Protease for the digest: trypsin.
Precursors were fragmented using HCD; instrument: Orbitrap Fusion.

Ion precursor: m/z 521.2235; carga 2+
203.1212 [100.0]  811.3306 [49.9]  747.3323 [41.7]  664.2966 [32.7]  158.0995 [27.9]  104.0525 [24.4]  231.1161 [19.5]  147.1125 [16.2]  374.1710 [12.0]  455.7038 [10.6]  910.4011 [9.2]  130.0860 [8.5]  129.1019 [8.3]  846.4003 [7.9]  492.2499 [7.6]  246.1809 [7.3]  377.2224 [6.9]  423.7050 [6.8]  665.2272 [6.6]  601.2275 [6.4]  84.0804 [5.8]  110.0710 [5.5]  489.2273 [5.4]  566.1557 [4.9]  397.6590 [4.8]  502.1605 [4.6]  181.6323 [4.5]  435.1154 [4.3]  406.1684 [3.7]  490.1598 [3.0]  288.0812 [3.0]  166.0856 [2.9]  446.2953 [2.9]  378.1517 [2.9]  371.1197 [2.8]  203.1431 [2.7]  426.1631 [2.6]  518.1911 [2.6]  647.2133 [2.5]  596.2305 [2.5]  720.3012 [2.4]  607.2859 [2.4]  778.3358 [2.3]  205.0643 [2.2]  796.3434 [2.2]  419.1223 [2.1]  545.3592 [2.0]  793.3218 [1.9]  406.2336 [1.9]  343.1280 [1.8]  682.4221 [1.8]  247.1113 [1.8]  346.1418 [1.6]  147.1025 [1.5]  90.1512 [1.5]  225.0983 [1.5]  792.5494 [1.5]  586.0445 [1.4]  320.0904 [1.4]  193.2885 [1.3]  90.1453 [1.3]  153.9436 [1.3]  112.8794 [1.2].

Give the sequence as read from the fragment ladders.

The 2+ precursor at m/z 521.2235 corresponds to a neutral mass of 1040.432 Da.

Reading the y ions from the C-terminus, with water plus a proton (19.018) as the start:
y1 147.1125: +128.0947 = K
y2 246.1809: +99.0684 = V
y3 377.2224: +131.0415 = M
y4 492.2499: +115.0275 = D
y6 664.2966: +172.0467 = maybe D + G; order not shown
y7 811.3306: +147.0340 = M(+15.99)
y8 910.4011: +99.0705 = V
From: last y ion; to: whole peptide (MH+); difference: 131.04 = M

b series, N-terminal end first, starting from the mass of a proton (1.007):
b2 231.1161: +230.1088 = maybe E + T, or M + V; order not shown
b3 378.1517: +147.0356 = M(+15.99)
b ion 665.2272: +287.0755 = an unread stretch
From: last b ion; to: whole peptide (MH+ - H2O); difference: 358.20 = an unread stretch

Result: MVM[+15.9949]{172.0467}DMVK, incomplete where a mass is shown.

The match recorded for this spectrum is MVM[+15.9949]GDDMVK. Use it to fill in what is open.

The gap of 172.0467 is GD, calculated 172.048.
Peptide mass: 1040.434 Da (calculated).

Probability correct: 0.99
Ions assigned:
84.0804,immonium K-NH3
104.0525,immonium M
129.1019,y1-H2O
130.0860,y1-NH3
147.1125,y1
203.1212,a2
205.0643,internal M[+15.9949]G
231.1161,b2
246.1809,y2
247.1113,internal VM[+15.9949]
288.0812,internal GDD
320.0904,internal M[+15.9949]GD
346.1418,internal DMV
374.1710,y7-CH4SO++
377.2224,y3
378.1517,b3
397.6590,y7-NH3++
406.1684,y7++
419.1223,internal GDDM
423.7050,y8-CH4SO++
435.1154,internal M[+15.9949]GDD
455.7038,y8++
489.2273,precursor-CH4SO++
492.2499,y4
601.2275,b6-CH4SO
647.2133,b6-H2O
664.2966,y6
665.2272,b6
747.3323,y7-CH4SO
793.3218,y7-H2O
811.3306,y7
846.4003,y8-CH4SO
910.4011,y8